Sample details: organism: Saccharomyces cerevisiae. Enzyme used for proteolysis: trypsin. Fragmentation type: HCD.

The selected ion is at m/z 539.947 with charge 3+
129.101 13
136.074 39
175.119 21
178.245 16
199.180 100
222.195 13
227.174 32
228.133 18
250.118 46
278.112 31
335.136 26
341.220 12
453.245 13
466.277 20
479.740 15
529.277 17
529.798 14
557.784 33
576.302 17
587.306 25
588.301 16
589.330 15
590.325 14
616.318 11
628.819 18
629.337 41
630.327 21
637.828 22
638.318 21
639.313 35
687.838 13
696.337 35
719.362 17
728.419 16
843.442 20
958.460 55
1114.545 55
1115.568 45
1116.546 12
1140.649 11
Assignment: LLNYGVDDVYYKR
Estimated confidence: almost certain, 99%
Modified residues: none | Formula: C75H112N18O22 | Monoisotopic mass: 1616.8199 Da | Cleavages seen: 10 of 12 | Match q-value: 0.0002 | Precursor neutral mass: 1616.819 Da
Peak identities:
  136.074 immonium Y
  175.119 y(1)+
  199.180 a(2)+
  227.174 b(2)+
  335.136 int(NYG)
  341.220 b(3)+
  466.277 y(3)+
  479.740 y(7)++
  529.277 y(8)++
  557.784 y(9)++
  629.337 y(4)+
  639.313 y(10)++
  696.337 y(11)++
  728.419 y(5)+
  843.442 y(6)+
  958.460 y(7)+
  1114.545 y(9)+